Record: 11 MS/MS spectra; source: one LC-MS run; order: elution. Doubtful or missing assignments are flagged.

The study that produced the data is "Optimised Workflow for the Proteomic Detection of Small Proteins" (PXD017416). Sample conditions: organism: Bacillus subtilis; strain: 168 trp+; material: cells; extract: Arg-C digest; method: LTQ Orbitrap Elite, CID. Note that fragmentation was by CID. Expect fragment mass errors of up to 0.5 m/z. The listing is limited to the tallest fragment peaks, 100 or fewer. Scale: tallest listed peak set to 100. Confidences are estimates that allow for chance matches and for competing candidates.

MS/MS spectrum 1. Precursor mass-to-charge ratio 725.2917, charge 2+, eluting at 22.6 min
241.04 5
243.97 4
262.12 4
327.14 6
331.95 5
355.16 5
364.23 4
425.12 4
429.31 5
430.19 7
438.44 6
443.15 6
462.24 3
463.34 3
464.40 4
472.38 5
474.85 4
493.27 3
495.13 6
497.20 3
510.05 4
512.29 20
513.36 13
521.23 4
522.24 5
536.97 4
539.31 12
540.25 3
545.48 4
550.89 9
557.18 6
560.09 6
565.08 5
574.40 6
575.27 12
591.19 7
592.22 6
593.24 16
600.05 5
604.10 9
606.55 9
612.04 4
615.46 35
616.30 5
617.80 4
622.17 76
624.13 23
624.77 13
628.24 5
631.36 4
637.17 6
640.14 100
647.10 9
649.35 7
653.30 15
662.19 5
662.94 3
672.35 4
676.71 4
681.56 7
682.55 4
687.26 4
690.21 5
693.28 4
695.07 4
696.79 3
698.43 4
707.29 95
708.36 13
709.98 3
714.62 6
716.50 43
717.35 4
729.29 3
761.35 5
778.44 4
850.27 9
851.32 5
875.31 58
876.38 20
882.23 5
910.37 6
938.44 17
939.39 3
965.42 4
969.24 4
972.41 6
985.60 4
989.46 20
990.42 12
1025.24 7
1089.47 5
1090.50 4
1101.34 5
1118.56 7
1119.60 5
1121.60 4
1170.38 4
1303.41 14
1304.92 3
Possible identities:
1. SN[+0.9840]EENPEHSYDK, 0.90
2. SNEEN[+0.9840]PEHSYDK, 0.05
Error: -0.2 ppm
Bond coverage: 8 of 11
Order not fixed by the main ion series: S1-E3, S9-Y10
Marked peaks (best match):
m/z 262.12: y2+
m/z 443.15: b4-H2O+
m/z 512.29: y4+
m/z 550.89: y9-H2O++
m/z 557.18: b5-H2O+
m/z 575.27: b5+
m/z 615.46: y10-H2O++
m/z 631.36: y5-H2O+
m/z 649.35: y5+
m/z 672.35: b6+
m/z 716.50: prec-H2O++
m/z 761.35: y6-NH3+
m/z 778.44: y6+
m/z 875.31: y7+
m/z 876.38: y7+ isotope
m/z 910.37: a8+
m/z 938.44: b8+
m/z 939.39: b8+ isotope
m/z 972.41: y8-NH3+
m/z 989.46: y8+
m/z 990.42: y8+ isotope
m/z 1118.56: y9+
m/z 1119.60: y9+ isotope
m/z 1170.38: b10-H2O+
m/z 1303.41: b11+

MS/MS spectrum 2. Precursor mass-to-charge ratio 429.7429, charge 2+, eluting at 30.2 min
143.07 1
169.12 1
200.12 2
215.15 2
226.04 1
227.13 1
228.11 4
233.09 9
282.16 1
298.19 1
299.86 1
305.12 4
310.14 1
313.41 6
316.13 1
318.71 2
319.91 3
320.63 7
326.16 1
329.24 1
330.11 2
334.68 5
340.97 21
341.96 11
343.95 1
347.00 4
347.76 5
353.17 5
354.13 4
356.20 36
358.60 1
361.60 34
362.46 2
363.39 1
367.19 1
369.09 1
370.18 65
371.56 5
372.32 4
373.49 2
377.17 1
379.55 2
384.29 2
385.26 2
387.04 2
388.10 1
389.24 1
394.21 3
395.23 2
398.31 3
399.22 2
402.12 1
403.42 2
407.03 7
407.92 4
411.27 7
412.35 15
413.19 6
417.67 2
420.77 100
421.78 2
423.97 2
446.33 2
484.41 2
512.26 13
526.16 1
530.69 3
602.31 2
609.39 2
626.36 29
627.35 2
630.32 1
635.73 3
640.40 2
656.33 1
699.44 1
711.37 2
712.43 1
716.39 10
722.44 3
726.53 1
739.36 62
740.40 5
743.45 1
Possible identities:
1. AANRVNIT, 0.99
Error: -0.8 ppm
Bond coverage: 7 of 7
Cleavage: one end was not made by the enzyme
Order not fixed by the main ion series: none
Marked peaks:
m/z 233.09: y2+
m/z 370.18: b7++
m/z 394.21: y7++
m/z 413.19: b4+
m/z 420.77: prec-H2O++
m/z 446.33: y4+
m/z 512.26: b5+
m/z 602.31: y5+
m/z 626.36: b6+
m/z 627.35: b6+ isotope
m/z 716.39: y6+
m/z 722.44: b7-NH3+
m/z 739.36: b7+
m/z 740.40: b7+ isotope

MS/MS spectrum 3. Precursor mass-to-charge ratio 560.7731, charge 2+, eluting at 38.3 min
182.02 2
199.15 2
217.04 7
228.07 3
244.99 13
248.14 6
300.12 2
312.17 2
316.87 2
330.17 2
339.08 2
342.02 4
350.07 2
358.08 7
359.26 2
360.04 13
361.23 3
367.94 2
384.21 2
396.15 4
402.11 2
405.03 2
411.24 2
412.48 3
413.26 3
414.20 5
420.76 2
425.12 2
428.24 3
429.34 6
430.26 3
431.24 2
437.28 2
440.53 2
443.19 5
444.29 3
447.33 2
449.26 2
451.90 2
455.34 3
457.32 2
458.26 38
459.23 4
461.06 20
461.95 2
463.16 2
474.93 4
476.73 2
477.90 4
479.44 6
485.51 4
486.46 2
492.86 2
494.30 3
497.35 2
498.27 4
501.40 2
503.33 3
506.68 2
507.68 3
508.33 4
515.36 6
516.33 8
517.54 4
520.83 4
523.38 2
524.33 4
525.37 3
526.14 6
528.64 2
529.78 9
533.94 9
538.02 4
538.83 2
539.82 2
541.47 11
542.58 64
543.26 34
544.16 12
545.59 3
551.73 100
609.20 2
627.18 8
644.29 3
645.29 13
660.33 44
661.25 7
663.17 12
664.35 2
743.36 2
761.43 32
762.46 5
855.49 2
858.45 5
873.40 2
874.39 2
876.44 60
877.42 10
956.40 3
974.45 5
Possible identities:
1. N[+0.9840]EDTTTPITK, 0.98
Error: +1.9 ppm
Bond coverage: 7 of 9
Order not fixed by the main ion series: N1-E2
Marked peaks:
m/z 217.04: a2+
m/z 228.07: b2-NH3+
m/z 244.99: b2+
m/z 248.14: y2+
m/z 342.02: b3-H2O+
m/z 360.04: b3+
m/z 361.23: y3+
m/z 443.19: b4-H2O+
m/z 458.26: y4+
m/z 459.23: y4+ isotope
m/z 461.06: b4+
m/z 461.95: b4+ isotope
m/z 551.73: prec-H2O++
m/z 645.29: b6-H2O+
m/z 660.33: y6+
m/z 661.25: y6+ isotope
m/z 663.17: b6+
m/z 664.35: b6+ isotope
m/z 761.43: y7+
m/z 762.46: y7+ isotope
m/z 858.45: y8-H2O+
m/z 873.40: b8+
m/z 876.44: y8+
m/z 877.42: y8+ isotope
m/z 956.40: b9-H2O+
m/z 974.45: b9+

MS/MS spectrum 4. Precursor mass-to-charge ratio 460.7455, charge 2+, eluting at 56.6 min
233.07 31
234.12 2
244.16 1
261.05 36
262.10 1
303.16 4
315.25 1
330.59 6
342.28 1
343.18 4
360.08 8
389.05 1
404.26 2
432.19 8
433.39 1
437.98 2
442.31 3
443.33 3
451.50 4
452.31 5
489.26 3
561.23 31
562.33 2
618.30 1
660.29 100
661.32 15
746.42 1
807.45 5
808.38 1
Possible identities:
1. LFVEEQR, 0.99
Error: +0.1 ppm
Bond coverage: 5 of 6
Cleavage: one end was not made by the enzyme
Order not fixed by the main ion series: Q6-R7
Marked peaks:
m/z 233.07: a2+
m/z 261.05: b2+
m/z 303.16: y2+
m/z 330.59: y5++
m/z 343.18: b3-NH3+
m/z 360.08: b3+
m/z 404.26: y6++
m/z 432.19: y3+
m/z 433.39: y3+ isotope
m/z 489.26: b4+
m/z 561.23: y4+
m/z 562.33: y4+ isotope
m/z 618.30: b5+
m/z 660.29: y5+
m/z 661.32: y5+ isotope
m/z 807.45: y6+
m/z 808.38: y6+ isotope

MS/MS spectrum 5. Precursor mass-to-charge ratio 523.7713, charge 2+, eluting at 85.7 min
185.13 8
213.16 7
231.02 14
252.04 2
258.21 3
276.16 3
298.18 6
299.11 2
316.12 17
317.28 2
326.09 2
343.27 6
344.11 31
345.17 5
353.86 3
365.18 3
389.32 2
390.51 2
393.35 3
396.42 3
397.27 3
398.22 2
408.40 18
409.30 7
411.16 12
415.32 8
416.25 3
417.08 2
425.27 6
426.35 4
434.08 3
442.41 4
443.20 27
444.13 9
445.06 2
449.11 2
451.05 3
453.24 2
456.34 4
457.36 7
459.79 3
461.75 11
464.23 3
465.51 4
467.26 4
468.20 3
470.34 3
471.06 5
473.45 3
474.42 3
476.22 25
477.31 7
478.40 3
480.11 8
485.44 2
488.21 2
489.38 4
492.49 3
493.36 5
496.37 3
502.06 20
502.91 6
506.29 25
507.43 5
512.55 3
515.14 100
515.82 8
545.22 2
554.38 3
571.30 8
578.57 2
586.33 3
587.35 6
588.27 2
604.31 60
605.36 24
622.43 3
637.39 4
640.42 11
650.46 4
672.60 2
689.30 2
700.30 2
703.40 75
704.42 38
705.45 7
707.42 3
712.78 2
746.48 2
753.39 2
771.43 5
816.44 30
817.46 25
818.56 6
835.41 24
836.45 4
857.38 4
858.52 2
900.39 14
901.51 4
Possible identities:
1. N[+0.9840]DIVQSLEK, 0.95
Error: -1.1 ppm
Bond coverage: 6 of 8
Order not fixed by the main ion series: N1-D2, S6-L7
Marked peaks:
m/z 231.02: b2+
m/z 276.16: y2+
m/z 316.12: a3+
m/z 326.09: b3-H2O+
m/z 344.11: b3+
m/z 425.27: b4-H2O+
m/z 443.20: b4+
m/z 444.13: b4+ isotope
m/z 476.22: y4+
m/z 477.31: y4+ isotope
m/z 515.14: prec-H2O++
m/z 571.30: b5+
m/z 586.33: y5-H2O+
m/z 604.31: y5+
m/z 605.36: y5+ isotope
m/z 703.40: y6+
m/z 704.42: y6+ isotope
m/z 753.39: b7-H2O+
m/z 771.43: b7+
m/z 816.44: y7+
m/z 900.39: b8+
m/z 901.51: b8+ isotope

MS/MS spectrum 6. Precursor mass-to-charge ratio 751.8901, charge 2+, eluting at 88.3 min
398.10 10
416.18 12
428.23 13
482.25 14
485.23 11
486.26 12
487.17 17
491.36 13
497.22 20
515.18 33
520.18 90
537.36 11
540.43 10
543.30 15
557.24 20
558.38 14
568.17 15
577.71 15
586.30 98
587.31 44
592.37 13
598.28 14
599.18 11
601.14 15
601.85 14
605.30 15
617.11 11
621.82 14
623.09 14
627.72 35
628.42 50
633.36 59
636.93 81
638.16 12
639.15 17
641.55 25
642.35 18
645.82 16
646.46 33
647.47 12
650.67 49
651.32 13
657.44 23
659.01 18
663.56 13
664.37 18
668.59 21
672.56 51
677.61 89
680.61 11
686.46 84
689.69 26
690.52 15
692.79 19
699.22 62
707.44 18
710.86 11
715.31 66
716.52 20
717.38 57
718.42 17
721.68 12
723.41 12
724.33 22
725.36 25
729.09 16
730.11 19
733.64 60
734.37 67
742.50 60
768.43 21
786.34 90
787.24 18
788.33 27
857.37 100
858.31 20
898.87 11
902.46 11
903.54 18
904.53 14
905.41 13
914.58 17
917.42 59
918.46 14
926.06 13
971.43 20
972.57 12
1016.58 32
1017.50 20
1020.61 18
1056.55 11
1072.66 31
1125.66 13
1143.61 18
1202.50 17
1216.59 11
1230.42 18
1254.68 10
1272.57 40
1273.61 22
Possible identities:
1. SAKEAVEAAGGTAEVI, 0.99
Error: +2.2 ppm
Bond coverage: 11 of 15
Cleavage: one end was not made by the enzyme
Order not fixed by the main ion series: S1-K3, T12-A13
Marked peaks:
m/z 398.10: b4-H2O+
m/z 416.18: b4+
m/z 487.17: b5+
m/z 586.30: b6+
m/z 587.31: b6+ isotope
m/z 636.93: b14++
m/z 646.46: y7+
m/z 647.47: y7+ isotope
m/z 686.46: b15++
m/z 715.31: b7+
m/z 717.38: y8+
m/z 718.42: y8+ isotope
m/z 786.34: b8+
m/z 787.24: b8+ isotope
m/z 788.33: y9+
m/z 857.37: b9+
m/z 858.31: b9+ isotope
m/z 917.42: y10+
m/z 918.46: y10+ isotope
m/z 971.43: b11+
m/z 972.57: b11+ isotope
m/z 1016.58: y11+
m/z 1017.50: y11+ isotope
m/z 1143.61: b13+
m/z 1216.59: y13+
m/z 1272.57: b14+
m/z 1273.61: b14+ isotope

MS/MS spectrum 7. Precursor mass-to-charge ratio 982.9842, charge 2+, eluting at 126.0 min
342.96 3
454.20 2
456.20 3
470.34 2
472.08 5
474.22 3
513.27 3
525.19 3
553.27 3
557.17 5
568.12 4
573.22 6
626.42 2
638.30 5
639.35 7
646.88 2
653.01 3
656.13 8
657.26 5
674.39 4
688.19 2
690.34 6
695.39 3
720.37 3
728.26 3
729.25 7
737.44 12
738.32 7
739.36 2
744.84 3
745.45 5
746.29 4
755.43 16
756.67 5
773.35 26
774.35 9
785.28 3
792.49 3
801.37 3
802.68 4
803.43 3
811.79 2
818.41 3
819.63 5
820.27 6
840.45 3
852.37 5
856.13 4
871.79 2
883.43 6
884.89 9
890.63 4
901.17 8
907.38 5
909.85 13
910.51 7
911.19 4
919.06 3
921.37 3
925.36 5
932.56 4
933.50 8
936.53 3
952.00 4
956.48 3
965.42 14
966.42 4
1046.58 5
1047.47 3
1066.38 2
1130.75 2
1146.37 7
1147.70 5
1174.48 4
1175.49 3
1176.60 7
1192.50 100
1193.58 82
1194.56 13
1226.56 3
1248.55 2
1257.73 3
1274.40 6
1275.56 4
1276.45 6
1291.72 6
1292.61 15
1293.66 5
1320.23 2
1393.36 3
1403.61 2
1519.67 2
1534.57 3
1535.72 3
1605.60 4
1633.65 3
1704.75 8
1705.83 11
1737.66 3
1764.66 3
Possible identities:
1. VTTEGWVPIYEKDSVNQ, 0.99
Error: +0.6 ppm
Bond coverage: 11 of 16
Cleavage: one end was not made by the enzyme
Order not fixed by the main ion series: T3-E4, G5-W6, P8-Y10, D13-S14
Marked peaks:
m/z 656.13: b6-H2O+
m/z 674.39: b6+
m/z 690.34: y6+
m/z 745.45: a7+
m/z 755.43: b7-H2O+
m/z 773.35: b7+
m/z 774.35: b7+ isotope
m/z 801.37: y7-H2O+
m/z 852.37: b8-H2O+
m/z 909.85: b16++
m/z 933.50: y16++
m/z 965.42: b9-H2O+ or y8-NH3+
m/z 1146.37: b10+
m/z 1174.48: y10-H2O+
m/z 1192.50: y10+
m/z 1193.58: y10+ isotope
m/z 1291.72: y11+
m/z 1403.61: b12+
m/z 1534.57: y13+
m/z 1535.72: y13+ isotope
m/z 1605.60: b14+
m/z 1704.75: b15+
m/z 1764.66: y15+

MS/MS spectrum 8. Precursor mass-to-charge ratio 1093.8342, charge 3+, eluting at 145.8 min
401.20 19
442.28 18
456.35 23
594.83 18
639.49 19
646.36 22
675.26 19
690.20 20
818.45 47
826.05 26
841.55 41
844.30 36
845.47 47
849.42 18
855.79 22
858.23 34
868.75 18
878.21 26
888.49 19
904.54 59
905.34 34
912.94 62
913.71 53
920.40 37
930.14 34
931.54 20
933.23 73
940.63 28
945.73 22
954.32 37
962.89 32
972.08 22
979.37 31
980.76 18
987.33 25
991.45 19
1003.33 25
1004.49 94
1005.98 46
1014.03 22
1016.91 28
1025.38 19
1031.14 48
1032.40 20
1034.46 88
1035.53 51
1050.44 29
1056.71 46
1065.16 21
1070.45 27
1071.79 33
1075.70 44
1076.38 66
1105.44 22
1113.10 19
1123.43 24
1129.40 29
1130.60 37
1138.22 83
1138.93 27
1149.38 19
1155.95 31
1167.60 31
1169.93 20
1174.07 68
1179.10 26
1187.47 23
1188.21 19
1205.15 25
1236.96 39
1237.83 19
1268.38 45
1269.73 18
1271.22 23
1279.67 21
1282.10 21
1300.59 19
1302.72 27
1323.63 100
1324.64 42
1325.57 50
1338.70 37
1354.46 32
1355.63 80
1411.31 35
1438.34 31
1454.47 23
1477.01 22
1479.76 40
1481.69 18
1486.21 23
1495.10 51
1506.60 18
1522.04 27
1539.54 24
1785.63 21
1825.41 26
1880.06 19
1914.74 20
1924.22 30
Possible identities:
1. LGYGGATWVVYDENNNAVSYATDDGQNLSGK picked at isotope +1, 0.80
Marked peaks:
m/z 646.36: y6+
m/z 818.45: y8+
m/z 912.94: b17++
m/z 933.23: y9+
m/z 962.89: b18++
m/z 1004.49: b10+
m/z 1005.98: b19++
m/z 1034.46: y10+
m/z 1035.53: y10+ isotope
m/z 1056.71: y20++
m/z 1105.44: y11+
m/z 1123.43: b21++
m/z 1138.22: y21++
m/z 1167.60: b11+
m/z 1187.47: y22++
m/z 1236.96: y23++
m/z 1268.38: y12+
m/z 1279.67: b24-H2O++
m/z 1355.63: y13+
m/z 1438.34: b27++
m/z 1454.47: y14+
m/z 1495.10: b28++

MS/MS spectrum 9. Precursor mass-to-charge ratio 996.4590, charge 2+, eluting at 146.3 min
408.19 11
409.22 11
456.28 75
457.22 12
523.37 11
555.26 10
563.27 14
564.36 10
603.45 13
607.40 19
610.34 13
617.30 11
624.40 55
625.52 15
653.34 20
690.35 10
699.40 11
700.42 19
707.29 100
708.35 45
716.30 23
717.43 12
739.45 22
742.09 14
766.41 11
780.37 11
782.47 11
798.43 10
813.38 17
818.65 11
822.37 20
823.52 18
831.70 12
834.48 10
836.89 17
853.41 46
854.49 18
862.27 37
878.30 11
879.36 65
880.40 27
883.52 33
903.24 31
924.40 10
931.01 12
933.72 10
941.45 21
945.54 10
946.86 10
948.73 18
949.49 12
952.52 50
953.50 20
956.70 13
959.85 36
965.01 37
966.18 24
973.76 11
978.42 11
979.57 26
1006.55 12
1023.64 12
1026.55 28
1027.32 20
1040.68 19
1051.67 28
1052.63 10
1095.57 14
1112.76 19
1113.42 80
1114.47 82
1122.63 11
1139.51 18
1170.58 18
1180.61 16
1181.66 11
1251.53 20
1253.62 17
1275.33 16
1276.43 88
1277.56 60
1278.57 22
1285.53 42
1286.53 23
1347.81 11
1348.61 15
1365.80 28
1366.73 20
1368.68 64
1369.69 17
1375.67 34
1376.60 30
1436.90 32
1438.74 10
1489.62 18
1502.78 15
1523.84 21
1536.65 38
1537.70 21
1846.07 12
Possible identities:
1. LNEM[+15.9949]IVYSFGDPSN[+0.9840]NFK, 0.55
2. LNEM[+15.9949]IVYSFGDPSNN[+0.9840]FK, 0.40
Marked peaks (best match):
m/z 408.19: y3+
m/z 610.34: y5+
m/z 617.30: b5+
m/z 707.29: y6+
m/z 708.35: y6+ isotope
m/z 716.30: b6+
m/z 717.43: b6+ isotope
m/z 822.37: y7+
m/z 862.27: b7-NH3+ or y8-NH3+
m/z 879.36: y8+ or b7+
m/z 1026.55: y9+
m/z 1113.42: y10+
m/z 1170.58: b10+
m/z 1276.43: y11+
m/z 1277.56: y11+ isotope
m/z 1285.53: b11+
m/z 1286.53: b11+ isotope
m/z 1375.67: y12+
m/z 1376.60: y12+ isotope

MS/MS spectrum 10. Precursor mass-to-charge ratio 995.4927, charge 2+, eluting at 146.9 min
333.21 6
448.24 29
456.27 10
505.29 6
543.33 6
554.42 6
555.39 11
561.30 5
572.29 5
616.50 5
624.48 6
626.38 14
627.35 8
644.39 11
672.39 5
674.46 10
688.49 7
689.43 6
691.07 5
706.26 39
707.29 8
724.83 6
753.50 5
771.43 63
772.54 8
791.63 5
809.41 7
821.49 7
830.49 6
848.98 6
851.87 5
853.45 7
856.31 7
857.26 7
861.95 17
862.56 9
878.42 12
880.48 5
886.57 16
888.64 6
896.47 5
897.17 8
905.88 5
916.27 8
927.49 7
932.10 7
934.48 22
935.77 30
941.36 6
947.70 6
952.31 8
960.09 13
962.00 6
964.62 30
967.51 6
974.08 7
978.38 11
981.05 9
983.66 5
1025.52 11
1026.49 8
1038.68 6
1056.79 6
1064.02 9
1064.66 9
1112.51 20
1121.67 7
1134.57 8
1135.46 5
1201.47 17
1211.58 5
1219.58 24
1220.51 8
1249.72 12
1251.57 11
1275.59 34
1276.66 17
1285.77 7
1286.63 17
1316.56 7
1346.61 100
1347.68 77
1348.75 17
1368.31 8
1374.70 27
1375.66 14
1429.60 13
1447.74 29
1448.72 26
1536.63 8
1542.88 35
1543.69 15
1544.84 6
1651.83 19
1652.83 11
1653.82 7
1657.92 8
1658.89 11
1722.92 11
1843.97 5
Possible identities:
1. APVAGFTPDAEYPLIN[+0.9840]GEK, 0.98
Error: -1.1 ppm
Bond coverage: 15 of 18
Order not fixed by the main ion series: P2-V3, G5-F6, G17-E18
Marked peaks:
m/z 333.21: y3+
m/z 448.24: y4+
m/z 561.30: y5+
m/z 626.38: b7-H2O+
m/z 644.39: b7+
m/z 674.46: y6+
m/z 753.50: y7-H2O+
m/z 771.43: y7+
m/z 772.54: y7+ isotope
m/z 856.31: b9+
m/z 861.95: y16++
m/z 927.49: b10+
m/z 934.48: y8+
m/z 960.09: y18++
m/z 1134.57: y10+
m/z 1135.46: y10+ isotope
m/z 1201.47: b12-H2O+
m/z 1219.58: b12+
m/z 1220.51: b12+ isotope
m/z 1249.72: y11+
m/z 1316.56: b13+
m/z 1346.61: y12+
m/z 1347.68: y12+ isotope
m/z 1447.74: y13+
m/z 1448.72: y13+ isotope
m/z 1542.88: b15+
m/z 1543.69: b15+ isotope
m/z 1651.83: y15+
m/z 1652.83: y15+ isotope
m/z 1657.92: b16+
m/z 1722.92: y16+
m/z 1843.97: b18+

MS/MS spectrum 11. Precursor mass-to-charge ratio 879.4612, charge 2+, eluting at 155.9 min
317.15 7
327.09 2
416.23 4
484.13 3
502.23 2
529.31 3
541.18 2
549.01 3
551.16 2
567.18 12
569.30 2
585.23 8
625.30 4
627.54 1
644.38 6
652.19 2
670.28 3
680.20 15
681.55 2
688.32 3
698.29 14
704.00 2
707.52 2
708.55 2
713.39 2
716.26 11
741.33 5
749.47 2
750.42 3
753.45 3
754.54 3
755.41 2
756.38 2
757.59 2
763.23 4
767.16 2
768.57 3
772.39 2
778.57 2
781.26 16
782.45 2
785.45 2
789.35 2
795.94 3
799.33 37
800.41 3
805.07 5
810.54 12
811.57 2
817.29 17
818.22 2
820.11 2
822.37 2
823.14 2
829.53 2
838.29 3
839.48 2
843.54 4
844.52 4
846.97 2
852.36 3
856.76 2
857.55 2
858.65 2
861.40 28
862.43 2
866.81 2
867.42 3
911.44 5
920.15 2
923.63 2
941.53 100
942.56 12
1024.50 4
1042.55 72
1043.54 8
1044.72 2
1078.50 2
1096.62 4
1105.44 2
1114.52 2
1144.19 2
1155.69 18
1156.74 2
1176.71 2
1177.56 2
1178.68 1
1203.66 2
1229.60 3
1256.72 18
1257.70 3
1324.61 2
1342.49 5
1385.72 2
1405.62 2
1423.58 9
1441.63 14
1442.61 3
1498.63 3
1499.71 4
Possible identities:
1. EEGGETLTPSLDLVGKI, 0.99
Error: -0.9 ppm
Bond coverage: 10 of 16
Cleavage: one end was not made by the enzyme
Order not fixed by the main ion series: G3-E5, P9-L11, K16-I17
Marked peaks:
m/z 317.15: y3+
m/z 416.23: y4+
m/z 484.13: b5-H2O+
m/z 502.23: b5+
m/z 529.31: y5+
m/z 585.23: b6-H2O+
m/z 644.38: y6+
m/z 688.32: a7+
m/z 698.29: b7-H2O+
m/z 716.26: b7+
m/z 750.42: y15++
m/z 789.35: a8+
m/z 799.33: b8-H2O+
m/z 800.41: b8-H2O+ isotope
m/z 817.29: b8+
m/z 818.22: b8+ isotope
m/z 941.53: y9+
m/z 942.56: y9+ isotope
m/z 1024.50: y10-H2O+
m/z 1042.55: y10+
m/z 1043.54: y10+ isotope
m/z 1114.52: b11+
m/z 1155.69: y11+
m/z 1156.74: y11+ isotope
m/z 1229.60: b12+
m/z 1256.72: y12+
m/z 1257.70: y12+ isotope
m/z 1324.61: b13-H2O+
m/z 1342.49: b13+
m/z 1423.58: b14-H2O+
m/z 1441.63: b14+
m/z 1442.61: b14+ isotope
m/z 1498.63: b15+
m/z 1499.71: y15+